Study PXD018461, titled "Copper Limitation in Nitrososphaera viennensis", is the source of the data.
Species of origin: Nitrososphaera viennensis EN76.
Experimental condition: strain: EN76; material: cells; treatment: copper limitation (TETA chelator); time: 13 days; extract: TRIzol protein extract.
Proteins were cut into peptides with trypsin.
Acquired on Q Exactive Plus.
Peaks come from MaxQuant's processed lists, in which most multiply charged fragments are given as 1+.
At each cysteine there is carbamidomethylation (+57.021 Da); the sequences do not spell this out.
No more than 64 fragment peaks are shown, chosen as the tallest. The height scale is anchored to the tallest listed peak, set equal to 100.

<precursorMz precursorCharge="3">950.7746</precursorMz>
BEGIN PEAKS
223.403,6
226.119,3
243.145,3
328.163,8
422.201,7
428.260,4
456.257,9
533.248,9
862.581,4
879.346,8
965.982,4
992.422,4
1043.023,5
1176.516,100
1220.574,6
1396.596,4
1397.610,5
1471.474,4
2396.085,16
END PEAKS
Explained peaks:
  226.119 b2-17
  243.145 b2
  328.163 NNV internal
  428.260 a4
  456.257 b4
  533.248 y4
  879.346 y7
  992.422 y8
  1176.516 y10
  1396.596 y12
  1397.610 y12 13C
Candidate: KNNVPYNKLHDMGYPSIGCEPCTR [good]
PTMs: only the fixed ones; Calculated monoisotopic mass: 2849.3047 Da; Precursor error: -1.0 ppm; Intensity explained: 75%; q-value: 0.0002; Protein: Adenosine 5'-phosphosulfate reductase (NVIE_012560, A0A060HFV9); Location: 189-212; Organism: Nitrososphaera viennensis